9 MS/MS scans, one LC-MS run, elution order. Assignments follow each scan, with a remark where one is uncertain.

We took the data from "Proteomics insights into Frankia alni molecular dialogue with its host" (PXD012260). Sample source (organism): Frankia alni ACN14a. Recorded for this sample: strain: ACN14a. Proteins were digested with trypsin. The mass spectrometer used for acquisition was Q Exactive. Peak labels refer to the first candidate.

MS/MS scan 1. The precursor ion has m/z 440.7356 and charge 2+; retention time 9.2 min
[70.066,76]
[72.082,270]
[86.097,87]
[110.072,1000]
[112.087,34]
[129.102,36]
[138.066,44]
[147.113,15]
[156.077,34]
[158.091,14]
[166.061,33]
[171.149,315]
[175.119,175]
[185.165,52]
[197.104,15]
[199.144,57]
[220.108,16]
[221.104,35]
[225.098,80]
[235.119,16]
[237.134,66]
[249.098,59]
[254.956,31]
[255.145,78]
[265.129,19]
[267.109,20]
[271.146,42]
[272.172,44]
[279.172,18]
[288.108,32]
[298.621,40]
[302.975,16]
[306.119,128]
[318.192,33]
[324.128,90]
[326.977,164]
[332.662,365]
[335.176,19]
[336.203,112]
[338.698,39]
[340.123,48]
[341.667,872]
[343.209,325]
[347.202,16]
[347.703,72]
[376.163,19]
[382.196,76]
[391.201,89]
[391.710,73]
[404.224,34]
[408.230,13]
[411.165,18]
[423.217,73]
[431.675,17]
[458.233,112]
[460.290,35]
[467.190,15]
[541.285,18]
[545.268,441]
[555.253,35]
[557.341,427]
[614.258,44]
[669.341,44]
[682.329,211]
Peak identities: y1 +R at 175.119, y3 +TA at 347.202, y4 +L at 460.290, y5 +P at 557.341, y5++ at 279.172, y6++ +H at 347.703, b3 +GEH at 324.128, y1-NH3 at 158.091, y6-H2O++ at 338.698, b3-H2O at 306.119, imm. P at 70.066, imm. L/I at 86.097, imm. H at 110.072, imm. R-NH3 at 112.087
Hits:
* GEHPLTAR (0.98)
Explained intensity: 32%
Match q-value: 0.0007

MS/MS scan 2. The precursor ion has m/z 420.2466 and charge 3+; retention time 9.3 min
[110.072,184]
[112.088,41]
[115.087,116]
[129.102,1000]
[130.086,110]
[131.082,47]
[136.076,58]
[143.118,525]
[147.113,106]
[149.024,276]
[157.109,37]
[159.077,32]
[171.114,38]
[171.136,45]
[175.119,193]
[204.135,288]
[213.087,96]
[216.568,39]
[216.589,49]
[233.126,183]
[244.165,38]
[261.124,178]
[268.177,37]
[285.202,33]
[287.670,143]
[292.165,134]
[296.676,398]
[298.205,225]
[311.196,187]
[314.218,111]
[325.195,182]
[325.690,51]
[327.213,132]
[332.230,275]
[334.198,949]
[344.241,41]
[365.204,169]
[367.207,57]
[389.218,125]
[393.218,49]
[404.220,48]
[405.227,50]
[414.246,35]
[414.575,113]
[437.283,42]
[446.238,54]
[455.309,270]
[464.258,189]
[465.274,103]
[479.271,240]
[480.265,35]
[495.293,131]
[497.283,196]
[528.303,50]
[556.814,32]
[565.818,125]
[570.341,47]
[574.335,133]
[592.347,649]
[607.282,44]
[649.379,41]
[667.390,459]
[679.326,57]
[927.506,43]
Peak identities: y1 +K at 147.113, y2 +G at 204.135, y3 +K at 332.230, y4 +Y at 495.293, y5 +P at 592.347, y5++ at 296.676, b2 +GL at 171.114, b3 +R at 327.213, b4 +K at 455.309, b6 +PD at 667.390, b6++ at 334.198, b8 +PY at 927.506, b8++ at 464.258, b9++ +K at 528.303, b10++ +G at 556.814, y1-H2O at 129.102, y1-NH3 at 130.086, y3-H2O at 314.218, b6-H2O at 649.379, b6-H2O++ at 325.195, a2 at 143.118, prec-H2O+++ at 414.246, prec-NH3+++ at 414.575, int(PD) at 213.087, int(PY-CO) at 233.126, int(PY) at 261.124, int(RK) at 285.202, int(YK) at 292.165, int(PYK) at 389.218, int(PYKG) at 446.238, int(RKPD) at 497.283, imm. R-NH3 at 112.088, imm. Y at 136.076
Hits:
* GLRKPDPYKGK (0.99)
Explained intensity: 71%
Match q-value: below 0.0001

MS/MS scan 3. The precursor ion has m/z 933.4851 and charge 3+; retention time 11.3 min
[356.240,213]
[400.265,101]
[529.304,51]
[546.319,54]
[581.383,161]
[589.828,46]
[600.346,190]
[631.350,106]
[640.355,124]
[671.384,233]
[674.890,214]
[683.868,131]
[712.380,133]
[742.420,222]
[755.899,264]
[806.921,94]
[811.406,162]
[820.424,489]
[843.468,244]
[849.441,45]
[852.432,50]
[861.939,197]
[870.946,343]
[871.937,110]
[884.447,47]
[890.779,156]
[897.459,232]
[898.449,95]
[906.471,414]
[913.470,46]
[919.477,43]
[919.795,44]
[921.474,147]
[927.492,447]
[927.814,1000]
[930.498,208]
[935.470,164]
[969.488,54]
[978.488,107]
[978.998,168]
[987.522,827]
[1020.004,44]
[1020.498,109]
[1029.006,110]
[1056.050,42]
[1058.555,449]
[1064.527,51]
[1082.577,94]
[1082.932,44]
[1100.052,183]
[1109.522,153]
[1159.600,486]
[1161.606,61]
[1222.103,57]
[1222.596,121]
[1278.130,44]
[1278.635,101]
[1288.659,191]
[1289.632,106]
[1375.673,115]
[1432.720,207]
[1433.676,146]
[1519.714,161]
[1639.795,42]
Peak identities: y3 +RPK at 400.265, y4 +E at 529.304, y5 +A at 600.346, y6 +A at 671.384, y7 +A at 742.420, y8 +T at 843.468, y9 +S at 930.498, y10 +G at 987.522, y11 +A at 1058.555, y12 +T at 1159.600, y13 +E at 1288.659, y14 +S at 1375.673, y15 +G at 1432.720, y16 +S at 1519.714, y24++ at 1109.522, y26++ +PK at 1222.103, b3 +AKR at 356.240, b5 +PK at 581.383, b11++ at 546.319, b12++ +S at 589.828, b13++ +T at 640.355, b14++ +S at 683.868, b15++ +G at 712.380, b16++ +S at 755.899, b17++ +E at 820.424, b18++ +T at 870.946, b19++ +A at 906.471, b21++ +GS at 978.488, b22++ +T at 1029.006, b23++ +A at 1064.527, b24++ +A at 1100.052, b27++ +AER at 1278.130, y9-NH3 at 913.470, b13-H2O++ at 631.350, b17-H2O++ at 811.406, b18-H2O++ at 861.939, b19-H2O++ at 897.459, b21-H2O++ at 969.488, b22-H2O++ at 1020.004, b22-NH3++ at 1020.498, prec-H2O+++ at 927.492, prec-NH3+++ at 927.814, b21++ iso1 at 978.998, y26++ iso1 at 1222.596, b27++ iso1 at 1278.635
Hits:
* AKRPKPGPATSSTSGSETAGSTAAAERPK (0.99)
Explained intensity: 85%
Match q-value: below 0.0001

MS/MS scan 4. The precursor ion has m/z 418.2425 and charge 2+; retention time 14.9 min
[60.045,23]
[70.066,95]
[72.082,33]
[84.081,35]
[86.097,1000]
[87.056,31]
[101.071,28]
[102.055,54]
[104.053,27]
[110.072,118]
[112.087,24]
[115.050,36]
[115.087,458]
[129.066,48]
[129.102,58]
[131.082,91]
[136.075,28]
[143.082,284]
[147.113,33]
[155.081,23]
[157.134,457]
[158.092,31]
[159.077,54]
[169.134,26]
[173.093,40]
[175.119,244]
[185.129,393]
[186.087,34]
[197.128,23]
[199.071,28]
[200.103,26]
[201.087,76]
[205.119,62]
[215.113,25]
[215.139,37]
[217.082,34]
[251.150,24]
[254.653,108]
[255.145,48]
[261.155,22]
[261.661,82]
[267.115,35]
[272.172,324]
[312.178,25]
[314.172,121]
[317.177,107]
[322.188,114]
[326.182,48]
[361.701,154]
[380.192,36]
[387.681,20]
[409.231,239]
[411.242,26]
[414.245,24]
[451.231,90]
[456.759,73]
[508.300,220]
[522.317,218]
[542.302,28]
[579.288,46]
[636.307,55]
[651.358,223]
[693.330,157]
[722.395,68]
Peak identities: y1 +R at 175.119, y2 +P at 272.172, y3 +H at 409.231, y4 +I at 522.317, y4++ at 261.661, y5 +E at 651.358, y5++ at 326.182, y6 +A at 722.395, y6++ at 361.701, b2 +LA at 185.129, b3 +E at 314.172, y1-NH3 at 158.092, y2-NH3 at 255.145, y5-H2O++ at 317.177, a2 at 157.134, int(AE-CO) at 173.093, int(AE) at 201.087, int(IH) at 251.150, int(EIH) at 380.192, int(AEIH) at 451.231, imm. P at 70.066, imm. L/I at 86.097, imm. E at 102.055, imm. H at 110.072, imm. R-NH3 at 112.087
Hits:
* LAEIHPR (0.99)
Explained intensity: 63%
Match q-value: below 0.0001

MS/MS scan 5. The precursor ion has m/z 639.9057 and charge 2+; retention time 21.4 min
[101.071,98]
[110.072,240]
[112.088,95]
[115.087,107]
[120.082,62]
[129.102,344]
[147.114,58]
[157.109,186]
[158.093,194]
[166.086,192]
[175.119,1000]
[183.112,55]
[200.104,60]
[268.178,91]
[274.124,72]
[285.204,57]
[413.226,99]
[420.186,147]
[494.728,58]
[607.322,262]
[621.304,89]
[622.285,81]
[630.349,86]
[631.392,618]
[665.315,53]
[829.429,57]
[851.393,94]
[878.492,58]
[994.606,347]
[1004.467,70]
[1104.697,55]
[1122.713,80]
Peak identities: y1 +R at 175.119, y9 at 994.606, y10 +K at 1122.713, b2 +RK at 285.204, b10 at 1104.697, y1-H2O at 157.109, y1-NH3 at 158.093, b2-NH3 at 268.178, prec-NH3++ at 631.392, imm. Q at 101.071, imm. R-NH3 at 112.088
Hits:
* RKPQVAPLLTR (0.90)
Explained intensity: 55%
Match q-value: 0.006

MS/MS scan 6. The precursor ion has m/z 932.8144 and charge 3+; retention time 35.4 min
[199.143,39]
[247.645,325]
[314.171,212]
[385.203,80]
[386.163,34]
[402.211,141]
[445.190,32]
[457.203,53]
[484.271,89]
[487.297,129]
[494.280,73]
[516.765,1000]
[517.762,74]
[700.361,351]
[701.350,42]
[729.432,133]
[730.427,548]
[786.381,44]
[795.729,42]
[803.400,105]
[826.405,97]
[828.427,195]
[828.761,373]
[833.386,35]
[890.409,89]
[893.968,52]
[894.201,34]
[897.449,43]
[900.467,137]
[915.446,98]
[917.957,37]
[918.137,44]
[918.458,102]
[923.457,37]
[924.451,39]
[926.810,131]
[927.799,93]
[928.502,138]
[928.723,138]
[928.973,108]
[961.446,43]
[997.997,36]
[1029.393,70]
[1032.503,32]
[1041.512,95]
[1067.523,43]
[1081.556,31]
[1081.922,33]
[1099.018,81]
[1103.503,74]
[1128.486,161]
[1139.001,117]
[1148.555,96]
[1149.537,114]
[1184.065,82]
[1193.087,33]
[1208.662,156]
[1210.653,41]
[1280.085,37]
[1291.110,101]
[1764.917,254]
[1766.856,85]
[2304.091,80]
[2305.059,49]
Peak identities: y3 +RYR at 494.280, y3++ at 247.645, y6 +PPD at 803.400, y6++ at 402.211, y9 +GTA at 1032.503, y9++ at 516.765, y24+++ at 828.427, b2 +VV at 199.143, b3 +D at 314.171, b5 +VA at 484.271, b18 at 1764.917, y6-NH3 at 786.381, y19-NH3++ at 997.997, y20-NH3++ at 1041.512, y21-NH3++ at 1099.018, y22-NH3++ at 1148.555, y23-NH3++ at 1184.065, y25-NH3++ at 1291.110, prec-H2O+++ at 926.810, y24+++ iso1 at 828.761
Hits:
* VVDVAVDSPRPTTVGGVDGTAPPDRYR (0.60)

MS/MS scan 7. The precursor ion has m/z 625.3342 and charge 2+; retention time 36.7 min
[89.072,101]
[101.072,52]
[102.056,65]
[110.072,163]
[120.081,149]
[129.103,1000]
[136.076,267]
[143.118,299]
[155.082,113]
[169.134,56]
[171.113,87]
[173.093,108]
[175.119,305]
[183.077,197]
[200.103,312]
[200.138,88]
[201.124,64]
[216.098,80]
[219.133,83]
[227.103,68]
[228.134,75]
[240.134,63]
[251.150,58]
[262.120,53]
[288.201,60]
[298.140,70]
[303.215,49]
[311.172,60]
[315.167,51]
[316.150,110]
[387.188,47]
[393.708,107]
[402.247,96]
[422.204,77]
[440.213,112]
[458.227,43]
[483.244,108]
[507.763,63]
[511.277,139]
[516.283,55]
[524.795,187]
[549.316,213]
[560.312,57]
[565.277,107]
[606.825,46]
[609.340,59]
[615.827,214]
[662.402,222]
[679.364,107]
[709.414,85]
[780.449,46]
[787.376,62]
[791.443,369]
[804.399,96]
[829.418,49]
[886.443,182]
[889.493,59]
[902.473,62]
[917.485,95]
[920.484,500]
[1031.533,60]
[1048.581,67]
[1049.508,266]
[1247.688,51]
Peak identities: y1 +R at 175.119, y2 +L at 288.201, y3 +N at 402.247, y4 +F at 549.316, y5 +L at 662.402, y6 +E at 791.443, y7 +E at 920.484, y8 +K at 1048.581, y8++ at 524.795, y9++ +A at 560.312, b4 at 458.227, y7-H2O at 902.473, y8-NH3++ at 516.283, b2-H2O at 183.077, b3-H2O at 311.172, b4-H2O at 440.213, b7-H2O at 829.418, a1 at 102.056, a2 at 173.093, prec-H2O++ at 615.827, int(KEE) at 387.188, imm. F at 120.081
Hits:
* EAKEELFNLR selected as M+1 (0.90)
Explained intensity: 38%

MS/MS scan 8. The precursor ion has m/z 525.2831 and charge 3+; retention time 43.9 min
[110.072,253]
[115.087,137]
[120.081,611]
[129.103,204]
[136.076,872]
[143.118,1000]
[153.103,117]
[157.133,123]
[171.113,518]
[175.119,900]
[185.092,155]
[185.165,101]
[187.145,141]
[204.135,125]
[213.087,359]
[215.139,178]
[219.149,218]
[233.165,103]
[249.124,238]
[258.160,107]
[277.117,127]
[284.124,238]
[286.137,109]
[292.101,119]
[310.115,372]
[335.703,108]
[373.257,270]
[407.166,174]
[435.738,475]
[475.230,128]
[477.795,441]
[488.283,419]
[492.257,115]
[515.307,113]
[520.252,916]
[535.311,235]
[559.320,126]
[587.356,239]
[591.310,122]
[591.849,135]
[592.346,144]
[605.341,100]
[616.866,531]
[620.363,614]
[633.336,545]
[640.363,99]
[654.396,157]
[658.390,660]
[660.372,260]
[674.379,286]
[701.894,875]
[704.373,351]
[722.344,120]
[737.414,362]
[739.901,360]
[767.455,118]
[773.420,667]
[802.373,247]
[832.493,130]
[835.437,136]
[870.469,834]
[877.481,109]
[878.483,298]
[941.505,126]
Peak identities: y1 +R at 175.119, y3 +VV at 373.257, y4 +D at 488.283, y5 +V at 587.356, y6 +A at 658.390, y7 +D at 773.420, y8 +P at 870.469, y8++ at 435.738, y9 +A at 941.505, b3 +HGD at 310.115, b4 +P at 407.166, b5 +L at 520.252, b6 +L at 633.336, b7 +A at 704.373, b3-H2O at 292.101, a5 at 492.257, a6 at 605.341, int(APD) at 284.124, imm. H at 110.072
Hits:
* HGDPLLAPDAVDVVR (0.99)
Explained intensity: 40%
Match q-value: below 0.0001

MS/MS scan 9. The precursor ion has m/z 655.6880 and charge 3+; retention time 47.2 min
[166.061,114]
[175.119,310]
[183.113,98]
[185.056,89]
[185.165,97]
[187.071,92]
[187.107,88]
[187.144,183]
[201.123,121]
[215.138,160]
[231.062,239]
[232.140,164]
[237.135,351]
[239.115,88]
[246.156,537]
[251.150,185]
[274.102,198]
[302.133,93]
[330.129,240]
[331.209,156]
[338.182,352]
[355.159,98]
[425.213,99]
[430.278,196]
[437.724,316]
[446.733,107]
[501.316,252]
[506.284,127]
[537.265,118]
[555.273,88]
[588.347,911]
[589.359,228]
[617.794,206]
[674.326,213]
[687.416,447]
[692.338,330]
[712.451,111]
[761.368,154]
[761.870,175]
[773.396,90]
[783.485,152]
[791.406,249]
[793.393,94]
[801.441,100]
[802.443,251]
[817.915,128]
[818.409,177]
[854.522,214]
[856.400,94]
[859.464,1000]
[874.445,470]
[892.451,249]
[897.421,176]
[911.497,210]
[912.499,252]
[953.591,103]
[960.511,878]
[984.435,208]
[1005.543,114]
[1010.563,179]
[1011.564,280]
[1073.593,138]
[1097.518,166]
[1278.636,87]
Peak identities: y1 +R at 175.119, y2 +G at 232.140, y3 +V at 331.209, y4 +V at 430.278, y5 +A at 501.316, y6 +S at 588.347, y7 +V at 687.416, y8 +D at 802.443, y9 +G at 859.464, y10 +T at 960.511, y11 +L at 1073.593, b2 +VH at 237.135, b3 +T at 338.182, b7 at 692.338, b8 +V at 791.406, b9 +T at 892.451, b9++ at 446.733, b10 +L at 1005.543, b13 +TGD at 1278.636, b7-H2O at 674.326, b8-H2O at 773.396, b9-H2O at 874.445, b9-H2O++ at 437.724, int(VT-H2O) at 183.113, int(GE) at 187.071, int(VS) at 187.107, int(TL-CO) at 187.144, int(VT) at 201.123, int(TL) at 215.138, int(HT) at 239.115, int(TGD) at 274.102, int(DVS) at 302.133, int(PAGE) at 355.159
Hits:
* VHTPAGEVTLTGDVSAVVGR (0.99)
Explained intensity: 62%
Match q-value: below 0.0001